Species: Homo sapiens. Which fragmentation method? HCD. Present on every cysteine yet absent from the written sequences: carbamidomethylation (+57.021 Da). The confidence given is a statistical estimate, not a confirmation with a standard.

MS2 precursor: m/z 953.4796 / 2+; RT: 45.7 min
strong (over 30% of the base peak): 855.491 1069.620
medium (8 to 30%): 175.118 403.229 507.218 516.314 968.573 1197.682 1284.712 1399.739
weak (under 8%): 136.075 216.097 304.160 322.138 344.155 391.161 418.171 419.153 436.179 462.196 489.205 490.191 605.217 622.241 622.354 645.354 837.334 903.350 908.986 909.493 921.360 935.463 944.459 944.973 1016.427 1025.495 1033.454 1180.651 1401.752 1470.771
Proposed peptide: YGTNADSQTLPLEIVER, 99%
PTMs: none
Formula: C82H132N22O30
Calculated mass: 1904.9480 Da
Precursor mass error: -1.7 ppm
Share of listed intensity explained: 88%
Cleavages seen: 13 of 16
Source protein: Endothelial lipase (LIPG, Q9Y5X9)
Protein's organism: Homo sapiens
Fragment matches:
855.491 → y7
1069.620 → y9
1284.712 → y11
968.573 → y8
1399.739 → y12
516.314 → y4
403.229 → y3
1197.682 → y10
507.218 → b5
175.118 → y1
1470.771 → y13
622.241 → b6
1033.454 → b10-H2O
304.160 → y2
418.171 → b4-H2O
490.191 → b5-NH3
419.153 → b4-NH3
645.354 → y5
136.075 → immonium Y
944.973 → precursor-NH3(2+)
489.205 → b5-H2O
216.097 → internal TN
344.155 → internal GTNA
322.138 → b3
436.179 → b4
1180.651 → y10-NH3
921.360 → b9-NH3
605.217 → b6-NH3
837.334 → b8